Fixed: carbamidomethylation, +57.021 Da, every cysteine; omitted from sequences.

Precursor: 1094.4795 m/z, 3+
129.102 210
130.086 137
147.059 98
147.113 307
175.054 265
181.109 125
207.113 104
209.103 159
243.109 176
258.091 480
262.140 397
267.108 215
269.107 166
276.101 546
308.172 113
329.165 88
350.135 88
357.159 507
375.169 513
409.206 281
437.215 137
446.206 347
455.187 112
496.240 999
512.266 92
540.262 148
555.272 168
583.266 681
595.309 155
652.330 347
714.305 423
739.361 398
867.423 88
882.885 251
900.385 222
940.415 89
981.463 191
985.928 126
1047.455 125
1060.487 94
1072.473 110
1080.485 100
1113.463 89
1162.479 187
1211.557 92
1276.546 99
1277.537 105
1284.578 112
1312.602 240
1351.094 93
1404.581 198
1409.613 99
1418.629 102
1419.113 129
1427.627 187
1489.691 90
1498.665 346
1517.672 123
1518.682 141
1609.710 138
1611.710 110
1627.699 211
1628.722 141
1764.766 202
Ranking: {"[Carbamyl]-MTVAHMWFDNQIHEADTTENQSGVSFDK": 0.99}
PTMs: carbamylation on the N-terminus | Molecular formula: C140H205N39O49S2 | Theoretical neutral mass: 3280.4190 Da | Precursor error: -0.7 ppm | Bonds covered: 25 of 27 | Source protein: Sodium/potassium-transporting ATPase subunit alpha-1 (ATP1A1, P05023) | Location: 386-413 | Protein's organism: Homo sapiens | Order taken from the database: N10-Q11, T18-E19
Interpreted peaks: y1+ +K 147.11, y2+ +D 262.14, y3+ +F 409.21, y4+ +S 496.24, y5+ +V 595.31, y6+ +G 652.33, y7+ +S 739.36, y8+ +Q 867.42, y9+ +N 981.46, y11+ +TE 1211.56, y12+ +T 1312.60, y13+ +D 1427.63, y14+ +A 1498.67, y15+ +E 1627.70, y16+ +H 1764.77, y16++ 882.89, y19++ +NQI 1060.49, y22++ +WFD 1284.58, y24++ +HM 1418.63, b1+ +[Carbamyl]-M 175.05, b2+ +T 276.10, b3+ +V 375.17, b4+ +A 446.21, b5+ +H 583.27, b6+ +M 714.31, b7+ +W 900.39, b8+ +F 1047.46, b9+ +D 1162.48, b11+ +NQ 1404.58, b12+ +I 1517.67, y1-H2O+ 129.10, y1-NH3+ 130.09, y13-H2O+ 1409.61, y15-H2O+ 1609.71, b2-H2O+ 258.09, b3-H2O+ 357.16, a1+ 147.06, a5+ 555.27, internal AH-CO 181.11, internal AH 209.10, internal NQ 243.11, internal HE 267.11, internal HM 269.11, internal VAH 308.17, internal SFD 350.14, internal HMW 455.19, b12+ iso1 1518.68

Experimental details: The sample under study is from Homo sapiens. Conditions of this sample: clinical group: histologically normal; time: adult; material: CD4+ T cells; extract: basic reversed-phase peptide fractionation; method: basic reversed-phase fractionation, LTQ Orbitrap Elite; fraction: 22. For digestion, trypsin was used. Fragmentation was carried out by HCD.